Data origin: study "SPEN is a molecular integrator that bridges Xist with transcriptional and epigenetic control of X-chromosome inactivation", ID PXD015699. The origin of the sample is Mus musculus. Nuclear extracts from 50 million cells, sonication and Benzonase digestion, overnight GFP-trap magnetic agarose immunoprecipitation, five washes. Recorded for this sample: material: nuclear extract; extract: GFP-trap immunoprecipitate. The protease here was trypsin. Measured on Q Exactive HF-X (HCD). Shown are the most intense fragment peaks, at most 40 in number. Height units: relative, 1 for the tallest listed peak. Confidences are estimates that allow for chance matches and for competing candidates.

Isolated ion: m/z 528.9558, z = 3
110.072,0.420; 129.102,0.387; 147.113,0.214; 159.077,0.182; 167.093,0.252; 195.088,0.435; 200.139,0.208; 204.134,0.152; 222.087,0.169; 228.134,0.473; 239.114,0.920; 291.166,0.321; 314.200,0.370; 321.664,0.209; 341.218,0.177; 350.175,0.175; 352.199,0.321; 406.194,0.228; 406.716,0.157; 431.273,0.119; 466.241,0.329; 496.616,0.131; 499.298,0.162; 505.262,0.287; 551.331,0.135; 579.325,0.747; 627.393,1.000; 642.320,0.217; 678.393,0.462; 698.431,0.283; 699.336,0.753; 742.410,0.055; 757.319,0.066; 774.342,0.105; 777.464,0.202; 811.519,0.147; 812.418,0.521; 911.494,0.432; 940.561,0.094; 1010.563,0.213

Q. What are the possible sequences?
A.
- TGLQNMELAPVQRK (99%)

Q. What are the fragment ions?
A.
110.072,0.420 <?>; 129.102,0.387 <y1-H2O>; 147.113,0.214 <y1>; 159.077,0.182 <b2>; 167.093,0.252 <?>; 195.088,0.435 <?>; 200.139,0.208 <?>; 204.134,0.152 <?>; 222.087,0.169 <?>; 228.134,0.473 <?>; 239.114,0.920 <?>; 291.166,0.321 <?>; 314.200,0.370 <y5++>; 321.664,0.209 <?>; 341.218,0.177 <?>; 350.175,0.175 <?>; 352.199,0.321 <?>; 406.194,0.228 <?>; 406.716,0.157 <?>; 431.273,0.119 <y3>; 466.241,0.329 <?>; 496.616,0.131 <?>; 499.298,0.162 <?>; 505.262,0.287 <?>; 551.331,0.135 <?>; 579.325,0.747 <?>; 627.393,1.000 <y5>; 642.320,0.217 <?>; 678.393,0.462 <?>; 698.431,0.283 <y6>; 699.336,0.753 <?>; 742.410,0.055 <y13++>; 757.319,0.066 <b7-NH3>; 774.342,0.105 <b7>; 777.464,0.202 <?>; 811.519,0.147 <y7>; 812.418,0.521 <?>; 911.494,0.432 <?>; 940.561,0.094 <y8>; 1010.563,0.213 <?>

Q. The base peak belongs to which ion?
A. You are looking at y5 at m/z 627.393, which corresponds to the last 5 residues (PVQRK), charge 1+.